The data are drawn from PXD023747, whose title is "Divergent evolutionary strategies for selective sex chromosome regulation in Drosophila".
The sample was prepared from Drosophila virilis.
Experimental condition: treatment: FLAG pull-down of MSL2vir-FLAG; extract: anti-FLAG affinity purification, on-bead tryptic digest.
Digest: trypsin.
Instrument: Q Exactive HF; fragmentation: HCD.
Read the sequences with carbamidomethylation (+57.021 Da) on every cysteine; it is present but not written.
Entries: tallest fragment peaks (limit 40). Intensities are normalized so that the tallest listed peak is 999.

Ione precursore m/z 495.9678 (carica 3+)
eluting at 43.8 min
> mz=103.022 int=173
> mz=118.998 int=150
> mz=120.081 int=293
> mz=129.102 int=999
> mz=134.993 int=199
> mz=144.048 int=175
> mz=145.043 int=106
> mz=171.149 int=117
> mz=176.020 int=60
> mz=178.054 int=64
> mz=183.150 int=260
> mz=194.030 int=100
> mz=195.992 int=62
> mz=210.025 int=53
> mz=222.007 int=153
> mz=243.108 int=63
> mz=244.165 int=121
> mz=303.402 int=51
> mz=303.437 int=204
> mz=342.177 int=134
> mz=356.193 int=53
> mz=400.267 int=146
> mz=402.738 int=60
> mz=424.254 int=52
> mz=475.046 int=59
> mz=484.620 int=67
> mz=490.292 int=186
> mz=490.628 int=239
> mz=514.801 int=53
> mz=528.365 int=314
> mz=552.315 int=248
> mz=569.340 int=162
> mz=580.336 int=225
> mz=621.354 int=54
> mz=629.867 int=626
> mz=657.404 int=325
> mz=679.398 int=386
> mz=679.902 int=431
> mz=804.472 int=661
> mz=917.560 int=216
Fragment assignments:
y2	244.165
y3	400.267
y4	528.365
y5	657.404
y6	804.472
y6²⁺	402.738
y7	917.560
y9²⁺	580.336
y10²⁺	629.867
y11²⁺	679.398
b5	569.340
y1-H2O	129.102
y8-NH3²⁺	514.801
y10-NH3²⁺	621.354
b4-NH3	424.254
b5-NH3	552.315
parent-NH3³⁺	490.292
internal-NQ	243.108
internal-VNQ	342.177
internal-NQL	356.193
imm. F	120.081
parent-NH3³⁺ 13C	490.628
y11²⁺ 13C	679.902
Top hit: KVVNQLFEKRPK (99%)
PTMs: none
Formula: C68H116N20O17
Theoretical neutral mass: 1484.8827 Da
Share of listed intensity explained: 75%
Backbone bonds with an ion: 9 of 11
Protein's organism: Drosophila virilis
Observed mass: 1484.882 Da
Stretches of unproven order: N4-Q5, P11-K12